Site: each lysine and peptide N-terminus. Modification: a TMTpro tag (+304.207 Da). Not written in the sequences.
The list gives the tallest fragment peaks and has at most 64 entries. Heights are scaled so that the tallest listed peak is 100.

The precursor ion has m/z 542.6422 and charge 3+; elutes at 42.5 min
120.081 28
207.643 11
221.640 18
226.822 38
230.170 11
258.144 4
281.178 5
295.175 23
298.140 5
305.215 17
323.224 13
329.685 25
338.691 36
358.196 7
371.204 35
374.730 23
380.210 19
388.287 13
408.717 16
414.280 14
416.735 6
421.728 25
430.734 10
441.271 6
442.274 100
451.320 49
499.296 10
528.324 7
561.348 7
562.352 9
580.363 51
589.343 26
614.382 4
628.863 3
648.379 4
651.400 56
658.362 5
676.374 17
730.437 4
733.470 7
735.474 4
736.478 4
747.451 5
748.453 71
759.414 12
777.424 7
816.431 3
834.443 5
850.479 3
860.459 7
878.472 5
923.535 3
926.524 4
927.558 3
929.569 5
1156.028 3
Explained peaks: 120.081 imm(F); 221.640 b1²⁺; 295.175 b2²⁺; 298.140 PAE internal; 305.215 whole tag; 329.685 b3-H2O²⁺; 338.691 b3²⁺; 374.730 y4²⁺; 380.210 b4-H2O²⁺; 414.280 a1; 430.734 b5-H2O²⁺; 442.274 b1; 451.320 y1; 561.348 a2; 562.352 y2-H2O; 580.363 y2; 589.343 b2; 648.379 a3; 651.400 y3; 658.362 b3-H2O; 676.374 b3; 730.437 y4-H2O; 748.453 y4; 759.414 b4-H2O; 777.424 b4; 850.479 a5; 860.459 b5-H2O; 878.472 b5
Best match: HFSTTPAEK
Chance of being right: 99%
Competing matches: nothing close
Modified residues: only the fixed ones | Chemical formula: C61[13C]14H118N14[15N]4O21 | Calculated mass: 1624.9070 Da | Error: -1.4 ppm | Share of listed intensity explained: 72% | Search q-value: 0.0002

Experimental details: Protein digestion was performed with trypsin. MS/MS acquired on Orbitrap Fusion Lumos.